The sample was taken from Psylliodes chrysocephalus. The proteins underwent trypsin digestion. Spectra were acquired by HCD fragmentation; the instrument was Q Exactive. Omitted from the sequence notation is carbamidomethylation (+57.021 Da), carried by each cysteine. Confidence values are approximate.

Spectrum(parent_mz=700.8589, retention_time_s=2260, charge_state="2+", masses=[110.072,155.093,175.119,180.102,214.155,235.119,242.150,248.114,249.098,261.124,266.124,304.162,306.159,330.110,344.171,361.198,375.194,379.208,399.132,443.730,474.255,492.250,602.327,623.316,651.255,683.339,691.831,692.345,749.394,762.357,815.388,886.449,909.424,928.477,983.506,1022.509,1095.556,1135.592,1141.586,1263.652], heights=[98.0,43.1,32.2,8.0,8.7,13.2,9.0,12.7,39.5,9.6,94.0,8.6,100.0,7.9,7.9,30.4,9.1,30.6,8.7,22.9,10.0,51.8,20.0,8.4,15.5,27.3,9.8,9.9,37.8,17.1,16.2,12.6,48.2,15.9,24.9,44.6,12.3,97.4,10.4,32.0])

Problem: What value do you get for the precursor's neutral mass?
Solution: From (m/z − 1.00728) × 2 we get 1399.703 Da.

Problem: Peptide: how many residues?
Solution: Residues: 11.

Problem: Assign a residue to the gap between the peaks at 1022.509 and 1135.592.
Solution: That is a gap of 113.083, so it matches leucine or isoleucine (L/I) (residue mass 113.084).

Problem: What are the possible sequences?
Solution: HQLIFNNLDMR
Certainty: secure, 99%

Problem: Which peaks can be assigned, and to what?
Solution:
- 110.07: immonium H
- 175.12: y1
- 214.16: QL-CO internal
- 242.15: QL internal
- 248.11: b2-H2O
- 249.10: b2-NH3
- 266.12: b2
- 306.16: y2
- 361.20: b3-H2O
- 379.21: b3
- 692.35: precursor-NH3^2
- 762.36: y6
- 909.42: y7
- 1022.51: y8
- 1095.56: b9
- 1135.59: y9
- 1263.65: y10

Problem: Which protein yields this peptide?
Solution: non-specific serine/threonine protein kinase (PSYICH_LOCUS4557, A0A9P0CR31), residues 1932 to 1942.

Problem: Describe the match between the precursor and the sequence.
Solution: The calculated m/z equals 700.8588; accordingly, the error equals +0.1 ppm.

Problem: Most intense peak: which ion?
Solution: Identity of m/z 306.159: y2 - the last 2 residues (MR), charge 1+.